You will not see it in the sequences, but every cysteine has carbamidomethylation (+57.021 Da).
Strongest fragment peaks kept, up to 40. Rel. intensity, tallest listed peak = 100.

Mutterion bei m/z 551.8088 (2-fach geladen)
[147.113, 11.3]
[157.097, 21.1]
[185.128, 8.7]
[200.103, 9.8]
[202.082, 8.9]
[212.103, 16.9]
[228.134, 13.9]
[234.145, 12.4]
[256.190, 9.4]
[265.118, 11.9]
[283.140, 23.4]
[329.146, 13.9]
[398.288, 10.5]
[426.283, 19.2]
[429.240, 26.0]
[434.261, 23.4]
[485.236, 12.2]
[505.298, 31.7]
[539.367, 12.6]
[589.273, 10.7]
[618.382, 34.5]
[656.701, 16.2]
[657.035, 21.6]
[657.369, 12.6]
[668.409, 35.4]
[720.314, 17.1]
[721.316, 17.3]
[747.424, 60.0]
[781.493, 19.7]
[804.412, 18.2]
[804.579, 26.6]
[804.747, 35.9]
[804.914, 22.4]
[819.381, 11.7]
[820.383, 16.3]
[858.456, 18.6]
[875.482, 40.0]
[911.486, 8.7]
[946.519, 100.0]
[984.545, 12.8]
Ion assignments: 147.113 (y1 +K), 234.145 (y2 +S), 434.261 (y4 +SL), 505.298 (y5 +A), 618.382 (y6 +I), 747.424 (y7 +E), 875.482 (y8 +Q), 946.519 (y9 +A), 157.097 (b1 +(carb)-I), 228.134 (b2 +A), 485.236 (b4 +QE), 858.456 (y8-NH3), 429.240 (y8-H2O^2+), 185.128 (internal-IA), 200.103 (internal-AQ), 329.146 (internal-AQE)
Proposed peptide: (carb)-IAQEIASLSK (fairly confident, 85%); alternatively none of these (doubtful, 15%)
Chemical formula: C47H83N13O17
Mass error: +0.1 ppm
Backbone bonds with an ion: 8 of 9

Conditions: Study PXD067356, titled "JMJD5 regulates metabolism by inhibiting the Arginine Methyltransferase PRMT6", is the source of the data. The study covers Homo sapiens and Mus musculus. The sample: genotype: JMJD5 wild type. Proteolysis was carried out with trypsin. Recorded with HCD fragmentation (instrument: Orbitrap Fusion Lumos).